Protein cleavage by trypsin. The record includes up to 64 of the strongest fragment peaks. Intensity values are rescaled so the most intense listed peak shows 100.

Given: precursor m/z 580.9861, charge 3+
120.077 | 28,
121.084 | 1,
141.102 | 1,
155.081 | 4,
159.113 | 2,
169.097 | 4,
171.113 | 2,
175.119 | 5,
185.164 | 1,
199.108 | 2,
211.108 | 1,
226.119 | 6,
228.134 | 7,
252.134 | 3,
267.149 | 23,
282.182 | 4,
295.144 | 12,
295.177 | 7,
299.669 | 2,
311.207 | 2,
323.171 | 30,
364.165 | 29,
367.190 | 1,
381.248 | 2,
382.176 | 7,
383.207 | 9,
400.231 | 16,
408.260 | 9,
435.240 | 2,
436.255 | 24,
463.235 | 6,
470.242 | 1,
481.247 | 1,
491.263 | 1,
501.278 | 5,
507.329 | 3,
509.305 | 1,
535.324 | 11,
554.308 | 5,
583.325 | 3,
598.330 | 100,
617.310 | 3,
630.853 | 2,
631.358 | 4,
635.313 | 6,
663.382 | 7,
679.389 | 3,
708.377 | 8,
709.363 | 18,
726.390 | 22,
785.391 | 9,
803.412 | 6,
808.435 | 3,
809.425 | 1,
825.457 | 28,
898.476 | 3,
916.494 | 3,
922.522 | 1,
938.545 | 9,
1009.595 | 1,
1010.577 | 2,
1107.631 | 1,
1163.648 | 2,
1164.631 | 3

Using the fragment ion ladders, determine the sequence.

The neutral mass is 1739.936 Da for the 3+ precursor at m/z 580.9861.

y series, read from the C-terminus, beginning at water plus a proton (19.018):
y1 175.119: +156.101 = R
y3 400.231: +225.112 = a gap (could be P + Q, in either order)
y4 501.278: +101.047 = T
y5 598.330: +97.052 = P
y6 726.390: +128.060 = Q
y7 825.457: +99.067 = V
y8 938.545: +113.088 = L/I
y? 1163.648: +225.103 = a gap (could be P + Q, in either order)
MH+ minus the last y ion: 577.30 = an open gap

For the b series, read from the N-terminus and start from a proton (1.007):
b2 295.144: +294.137 = a mass that would fit F + F
b3 382.176: +87.032 = S
b4 481.247: +99.071 = V
b6 635.313: +154.066 = a gap (could be G + P, in either order)
b8 803.412: +168.099 = a gap (could be A + P, in either order)
b9 916.494: +113.082 = L/I

Given the precursor mass, the b ion at 481.247 and the y ion at 1163.648 break bonds that are 97.06 apart: P
Given the precursor mass, the b ion at 635.313 and the y ion at 1163.648 break bonds that are 57.01 apart: G

Result: {294.137}SVPG{168.099}LVQPT{225.112}R, incomplete where a mass is shown. L stands for leucine or isoleucine, which have the same mass.

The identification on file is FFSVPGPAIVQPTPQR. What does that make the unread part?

FF accounts for the 294.137 gap (calc. 294.137).
PA accounts for the 168.099 gap (calc. 168.090).
PQ accounts for the 225.112 gap (calc. 225.111).
The whole peptide comes to 1739.936 Da, against 1739.936 measured.

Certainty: secure, 99%
Peak assignments: 141.10 int(PA-CO), 155.08 int(PG), 169.10 int(PA), 171.11 int(PT-CO), 175.12 y1, 199.11 int(PT), 226.12 int(QP), 228.13 int(VQ), 252.13 int(PGP), 267.15 a2, 282.18 int(PAI), 295.14 b2, 299.67 y5 2+, 323.17 int(PGPA), 364.17 b3-H2O, 381.25 int(PAIV), 382.18 b3, 383.21 y3-NH3, 400.23 y3, 436.26 int(PGPAI), 463.24 b4-H2O, 481.25 b4, 501.28 y4, 509.31 int(PAIVQ), 535.32 int(PGPAIV), 598.33 y5, 617.31 b6-H2O, 630.85 y12 2+, 635.31 b6, 708.38 y6-H2O, 709.36 y6-NH3, 726.39 y6, 785.39 b8-H2O, 803.41 b8, 808.44 y7-NH3, 825.46 y7, 898.48 b9-H2O, 916.49 b9, 938.55 y8, 1163.65 y11